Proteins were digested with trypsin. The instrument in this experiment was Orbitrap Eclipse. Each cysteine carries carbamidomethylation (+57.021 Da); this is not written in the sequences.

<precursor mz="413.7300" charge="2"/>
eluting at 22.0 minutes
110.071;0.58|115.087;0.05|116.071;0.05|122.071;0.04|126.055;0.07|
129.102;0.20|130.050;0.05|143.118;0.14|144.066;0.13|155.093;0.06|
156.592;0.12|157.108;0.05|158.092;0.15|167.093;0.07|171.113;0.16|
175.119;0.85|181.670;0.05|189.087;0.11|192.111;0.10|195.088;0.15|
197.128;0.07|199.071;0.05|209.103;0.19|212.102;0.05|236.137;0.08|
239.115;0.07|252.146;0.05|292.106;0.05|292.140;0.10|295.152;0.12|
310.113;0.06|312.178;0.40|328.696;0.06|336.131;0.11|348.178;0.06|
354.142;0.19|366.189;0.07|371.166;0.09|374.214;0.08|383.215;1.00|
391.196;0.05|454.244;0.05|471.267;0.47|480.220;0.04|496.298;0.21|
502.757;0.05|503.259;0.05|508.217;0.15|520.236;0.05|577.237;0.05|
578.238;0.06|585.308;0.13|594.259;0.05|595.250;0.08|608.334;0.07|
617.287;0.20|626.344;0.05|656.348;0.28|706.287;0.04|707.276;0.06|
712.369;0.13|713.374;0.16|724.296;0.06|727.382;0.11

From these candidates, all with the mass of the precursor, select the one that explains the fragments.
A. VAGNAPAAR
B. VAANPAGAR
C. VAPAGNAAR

B; VAANPAGAR. Matching the b and y ions to the spectrum gives 4 for A, 8 for B and 4 for C.

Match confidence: very strong
Ions assigned:
a_2 143.118
y_1-H2O 157.108
y_1-NH3 158.092
b_2 171.113
y_1 175.119
y_5++ 236.137
y_4 374.214
y_5-NH3 454.244
y_5 471.267
y_6 585.308
y_7 656.348
y_8 727.382